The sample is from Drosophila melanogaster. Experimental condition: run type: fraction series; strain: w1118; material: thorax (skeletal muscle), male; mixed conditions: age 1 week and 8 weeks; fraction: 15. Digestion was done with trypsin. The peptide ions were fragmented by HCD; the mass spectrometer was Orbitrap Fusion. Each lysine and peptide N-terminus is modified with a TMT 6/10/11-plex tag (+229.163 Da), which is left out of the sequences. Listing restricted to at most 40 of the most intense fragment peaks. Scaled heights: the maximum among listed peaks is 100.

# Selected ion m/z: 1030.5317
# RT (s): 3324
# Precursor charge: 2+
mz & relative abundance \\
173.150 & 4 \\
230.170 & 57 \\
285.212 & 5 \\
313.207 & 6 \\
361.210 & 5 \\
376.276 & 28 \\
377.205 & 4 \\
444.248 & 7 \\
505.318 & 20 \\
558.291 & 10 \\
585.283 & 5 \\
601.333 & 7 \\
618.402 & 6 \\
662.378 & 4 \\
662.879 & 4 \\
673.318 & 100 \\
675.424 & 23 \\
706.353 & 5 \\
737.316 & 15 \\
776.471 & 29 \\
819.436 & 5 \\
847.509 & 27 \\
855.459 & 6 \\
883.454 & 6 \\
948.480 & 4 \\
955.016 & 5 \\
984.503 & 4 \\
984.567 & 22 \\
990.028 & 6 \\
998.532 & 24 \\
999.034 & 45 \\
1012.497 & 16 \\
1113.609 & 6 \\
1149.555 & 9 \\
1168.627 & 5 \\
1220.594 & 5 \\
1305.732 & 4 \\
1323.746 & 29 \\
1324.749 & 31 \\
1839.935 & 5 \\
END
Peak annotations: 376.276 = y1 +K | 505.318 = y2 +E | 618.402 = y3 +I | 675.424 = y4 +G | 776.471 = y5 +T | 847.509 = y6 +A | 984.567 = y7 +H | 1113.609 = y8 +E | 1323.746 = y10 +PL | 662.378 = y10++ | 377.205 = b1 +M(ox) | 737.316 = b4 +MND | 1305.732 = y10-H2O | 444.248 = b2-CH4SO | 558.291 = b3-CH4SO | 673.318 = b4-CH4SO | 883.454 = b6-CH4SO | 1012.497 = b7-CH4SO | 1149.555 = b8-CH4SO | 1220.594 = b9-CH4SO | 998.532 = p-CH4SO++ | 230.170 = whole tag | 662.879 = y10++ M+1 | 999.034 = p-CH4SO++ M+1 | 1324.749 = y10 M+1
Potential peptides:
1. M(ox)MNDPLEHATGIEK - 0.65
2. MM(ox)NDPLEHATGIEK - 0.35
Same sequence; the site is what is uncertain.
Source protein: RH49324p (COX5B, Q86NN8) | Position in protein: 62-75 | Protein's organism: Drosophila melanogaster | Measured neutral mass: 2059.049 Da